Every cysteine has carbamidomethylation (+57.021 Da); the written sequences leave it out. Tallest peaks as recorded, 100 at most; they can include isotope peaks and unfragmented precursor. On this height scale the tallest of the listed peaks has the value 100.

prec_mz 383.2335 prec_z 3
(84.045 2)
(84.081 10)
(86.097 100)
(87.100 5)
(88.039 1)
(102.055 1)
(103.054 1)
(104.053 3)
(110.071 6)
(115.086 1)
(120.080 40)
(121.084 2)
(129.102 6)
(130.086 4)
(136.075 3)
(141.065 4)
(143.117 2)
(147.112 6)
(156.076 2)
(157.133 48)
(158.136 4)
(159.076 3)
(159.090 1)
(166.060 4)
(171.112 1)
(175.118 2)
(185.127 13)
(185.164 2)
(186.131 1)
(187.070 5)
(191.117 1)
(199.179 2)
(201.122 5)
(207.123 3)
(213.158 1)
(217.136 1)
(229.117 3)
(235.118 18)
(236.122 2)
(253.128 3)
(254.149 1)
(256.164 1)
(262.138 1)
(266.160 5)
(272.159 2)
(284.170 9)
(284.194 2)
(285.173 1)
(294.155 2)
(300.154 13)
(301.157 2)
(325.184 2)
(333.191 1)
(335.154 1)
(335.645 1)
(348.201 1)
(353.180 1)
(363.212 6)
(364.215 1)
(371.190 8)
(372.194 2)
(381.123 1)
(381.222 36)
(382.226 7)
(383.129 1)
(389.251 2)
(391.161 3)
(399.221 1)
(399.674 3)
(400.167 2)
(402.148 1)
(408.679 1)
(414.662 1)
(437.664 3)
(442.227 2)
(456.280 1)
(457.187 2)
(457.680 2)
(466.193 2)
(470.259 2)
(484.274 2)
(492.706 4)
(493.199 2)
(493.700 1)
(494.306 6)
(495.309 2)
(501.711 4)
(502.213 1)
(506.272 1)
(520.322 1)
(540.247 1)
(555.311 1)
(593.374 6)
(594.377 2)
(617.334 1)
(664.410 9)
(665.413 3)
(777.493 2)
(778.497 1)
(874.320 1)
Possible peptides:
- AIADLAVIPHK 99%
Mods: none
Precursor error: +2.2 ppm
Share of listed intensity explained: 75%
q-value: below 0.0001
Source protein: Si:ch211-210b2.2 (LOC115569421, A0A671TIB5)
Location: 700-710
Protein's organism: Sparus aurata
Neutral mass: 1146.679 Da
Residues the ladder does not order: A1-I2
Annotated peaks: 84.08 is immonium K-NH3, 86.10 is immonium L/I, 87.10 is immonium L/I M+1, 88.04 is immonium D, 110.07 is immonium H, 129.10 is y1-H2O, 130.09 is y1-NH3, 143.12 is internal AV-CO, 147.11 is y1, 157.13 is a2, 158.14 is a2 M+1, 159.08 is internal AD-CO, 171.11 is internal AV, 185.13 is b2, 185.16 is internal VI-CO, 186.13 is b2 M+1, 187.07 is internal AD, 191.12 is y3 2+, 201.12 is internal DL-CO, 207.12 is internal PH-CO, 213.16 is internal VI, 229.12 is internal DL, 235.12 is internal PH, 236.12 is internal PH M+1, 256.16 is b3, 266.16 is y2-H2O, 284.17 is y2, 284.19 is internal LAV, 285.17 is y2 M+1, 300.15 is internal IAD, 301.16 is internal IAD M+1, 348.20 is internal IPH, 353.18 is b4-H2O, 363.21 is y3-H2O, 364.22 is y3-H2O M+1, 371.19 is b4, 372.19 is b4 M+1, 381.22 is y3, 382.23 is y3 M+1, 389.25 is y7 2+, 399.22 is internal DLAV, 456.28 is a5, 484.27 is b5, 494.31 is y4, 495.31 is y4 M+1, 555.31 is b6, 593.37 is y5, 594.38 is y5 M+1, 664.41 is y6, 665.41 is y6 M+1, 777.49 is y7, 778.50 is y7 M+1

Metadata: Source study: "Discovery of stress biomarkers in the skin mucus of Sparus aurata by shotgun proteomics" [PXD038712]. The sample material stems from Sparus aurata. Sample details: material: skin mucus; treatment: hypoxia. Protease used: trypsin. The experiment used Q Exactive as its mass spectrometer.